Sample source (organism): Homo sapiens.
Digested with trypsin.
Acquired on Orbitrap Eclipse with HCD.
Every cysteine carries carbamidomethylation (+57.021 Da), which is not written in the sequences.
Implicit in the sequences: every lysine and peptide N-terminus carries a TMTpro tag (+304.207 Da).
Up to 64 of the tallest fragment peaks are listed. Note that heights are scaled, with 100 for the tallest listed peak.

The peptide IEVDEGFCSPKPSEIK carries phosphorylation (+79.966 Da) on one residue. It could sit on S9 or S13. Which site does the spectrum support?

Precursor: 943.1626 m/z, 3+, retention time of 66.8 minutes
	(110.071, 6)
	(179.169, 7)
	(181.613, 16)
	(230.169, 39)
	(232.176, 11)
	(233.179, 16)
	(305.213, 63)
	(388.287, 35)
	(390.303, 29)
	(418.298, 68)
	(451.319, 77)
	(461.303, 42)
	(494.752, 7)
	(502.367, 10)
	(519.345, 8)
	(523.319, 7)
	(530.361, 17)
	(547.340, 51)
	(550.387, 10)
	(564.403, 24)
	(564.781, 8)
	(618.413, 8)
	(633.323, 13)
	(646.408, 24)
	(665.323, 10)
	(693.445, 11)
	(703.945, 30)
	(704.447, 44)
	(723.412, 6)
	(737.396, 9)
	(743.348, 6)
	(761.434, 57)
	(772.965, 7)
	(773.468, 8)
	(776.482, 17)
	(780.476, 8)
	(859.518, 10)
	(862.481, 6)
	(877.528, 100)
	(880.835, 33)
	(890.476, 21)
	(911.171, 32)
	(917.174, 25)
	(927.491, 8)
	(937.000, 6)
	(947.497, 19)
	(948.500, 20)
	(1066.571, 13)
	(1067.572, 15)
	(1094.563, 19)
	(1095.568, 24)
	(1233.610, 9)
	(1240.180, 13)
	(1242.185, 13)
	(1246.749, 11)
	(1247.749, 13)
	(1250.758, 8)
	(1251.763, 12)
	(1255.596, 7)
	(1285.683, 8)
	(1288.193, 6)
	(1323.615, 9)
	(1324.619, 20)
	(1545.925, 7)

Site: S9. Peptide: IEVDEGFCS(ph)PKPSEIK. S9, not S13, is consistent with y7++ at 703.945, y4+ at 780.476 and y5+ at 877.528.

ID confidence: secure
Annotation: 305.213: tag ion, 390.303: a1+, 418.298: b1+, 451.319: y1+, 502.367: int PK-CO, 519.345: a2+, 530.361: int PK, 547.340: b2+, 564.403: y2+, 618.413: a3+, 646.408: b3+, 693.445: y3+, 703.945: y7++, 704.447: y7++ M+1, 761.434: b4+, 780.476: y4+, 859.518: y5-H2O+, 862.481: a5+, 877.528: y5+, 890.476: b5+, 947.497: b6+, 948.500: b6+ M+1, 1066.571: a7+, 1067.572: a7+ M+1, 1094.563: b7+, 1095.568: b7+ M+1, 1323.615: b9-H3PO4+